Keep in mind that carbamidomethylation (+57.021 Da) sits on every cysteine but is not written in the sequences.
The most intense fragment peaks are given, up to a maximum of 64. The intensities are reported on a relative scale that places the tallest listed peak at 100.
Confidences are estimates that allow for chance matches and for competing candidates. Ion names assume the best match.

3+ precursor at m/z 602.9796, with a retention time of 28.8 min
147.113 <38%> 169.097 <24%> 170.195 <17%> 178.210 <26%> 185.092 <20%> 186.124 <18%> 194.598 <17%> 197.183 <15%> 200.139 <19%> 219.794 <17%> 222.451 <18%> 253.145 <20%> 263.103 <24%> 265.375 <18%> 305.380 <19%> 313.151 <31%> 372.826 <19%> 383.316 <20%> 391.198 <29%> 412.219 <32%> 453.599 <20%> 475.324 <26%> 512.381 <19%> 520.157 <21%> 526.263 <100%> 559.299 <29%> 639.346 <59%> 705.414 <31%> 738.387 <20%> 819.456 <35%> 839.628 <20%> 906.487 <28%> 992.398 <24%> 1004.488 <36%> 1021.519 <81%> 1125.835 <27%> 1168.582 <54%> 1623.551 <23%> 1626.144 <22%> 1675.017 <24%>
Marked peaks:
y1: 147.11
y4: 475.32
y6: 705.41
y7: 819.46
y8: 906.49
y9: 1021.52
y10: 1168.58
b2: 185.09
b3: 313.15
b4: 412.22
b5: 526.26
b6: 639.35
y9-NH3: 1004.49
FD internal: 263.10
Potential peptides:
1. PSQVNIFDSNTESLKK (0.99)
Theoretical neutral mass: 1805.9159 Da
Error: +0.6 ppm
Explained intensity: 52%
Bonds covered: 11 of 15
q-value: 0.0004
Protein match: Hypothetical lipoprotein (Fjoh_1394, A5FK45)
Location: 57-72
Organism: Flavobacterium johnsoniae
Neutral mass: 1805.917 Da
Order taken from the database: P1-S2, T11-E12, S13-K15

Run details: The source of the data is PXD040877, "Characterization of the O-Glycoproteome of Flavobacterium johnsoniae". Sample source (organism): Flavobacterium johnsoniae UW101. Protease used: trypsin. Instrument | Orbitrap Fusion Lumos.